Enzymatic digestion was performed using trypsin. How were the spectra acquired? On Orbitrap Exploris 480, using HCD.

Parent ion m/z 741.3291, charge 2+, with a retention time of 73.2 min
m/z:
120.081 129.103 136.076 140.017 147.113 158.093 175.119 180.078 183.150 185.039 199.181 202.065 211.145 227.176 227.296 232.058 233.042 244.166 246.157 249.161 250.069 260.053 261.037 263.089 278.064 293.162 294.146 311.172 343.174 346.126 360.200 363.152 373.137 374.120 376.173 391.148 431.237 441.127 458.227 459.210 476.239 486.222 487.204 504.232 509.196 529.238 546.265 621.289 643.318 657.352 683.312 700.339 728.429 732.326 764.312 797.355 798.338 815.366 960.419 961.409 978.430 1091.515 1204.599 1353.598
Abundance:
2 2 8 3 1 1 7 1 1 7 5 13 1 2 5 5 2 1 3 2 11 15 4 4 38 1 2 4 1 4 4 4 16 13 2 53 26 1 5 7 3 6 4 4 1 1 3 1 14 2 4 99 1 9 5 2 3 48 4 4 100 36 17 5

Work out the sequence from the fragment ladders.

With m/z 741.3291 and charge 2+, the precursor has a neutral mass of 1480.644 Da.

Reading the y ions from the C-terminus, with water plus a proton (19.018) as the start:
y1 175.119: +156.101 = R
y2 246.157: +71.038 = A
y3 360.200: +114.043 = N
y4 431.237: +71.037 = A
y5 546.265: +115.028 = D
y6 643.318: +97.053 = P
y7 700.339: +57.021 = G
y8 815.366: +115.027 = D
y9 978.430: +163.064 = Y
y10 1091.515: +113.085 = L/I
y11 1204.599: +113.084 = L/I
y12 1353.598: +148.999 = C(+45.99)
Last y ion to whole peptide (MH+): 128.05 = Q

b series from the N-terminal end, starting value H+ (1.007):
b2 278.064: +277.057 = a gap that fits C(+45.99) + Q (order open)
b3 391.148: +113.084 = L/I
b4 504.232: +113.084 = L/I

The sequence assigned to this spectrum is QC(+45.99)LIYDGPDANAR, and its computed mass is 1480.644 Da. These steps cannot tell L from I.

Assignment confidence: confident
Labelled peaks:
imm. Y	136.08
y1-NH3	158.09
y1	175.12
internal-LI-CO	199.18
internal-LI	227.18
y2	246.16
a2	250.07
b2-H2O	260.05
b2-NH3	261.04
internal-C(+45.99)L	263.09
b2	278.06
y3-NH3	343.17
y3	360.20
a3	363.15
b3-H2O	373.14
b3-NH3	374.12
internal-C(+45.99)LI	376.17
b3	391.15
y4	431.24
a4	476.24
b4-H2O	486.22
b4-NH3	487.20
b4	504.23
y5-NH3	529.24
y5	546.27
y6	643.32
y7-NH3	683.31
y7	700.34
p-H2O(2+)	732.33
b6-H2O	764.31
y8-H2O	797.36
y8-NH3	798.34
y8	815.37
y9-H2O	960.42
y9-NH3	961.41
y9	978.43
y10	1091.52
y11	1204.60
y12	1353.60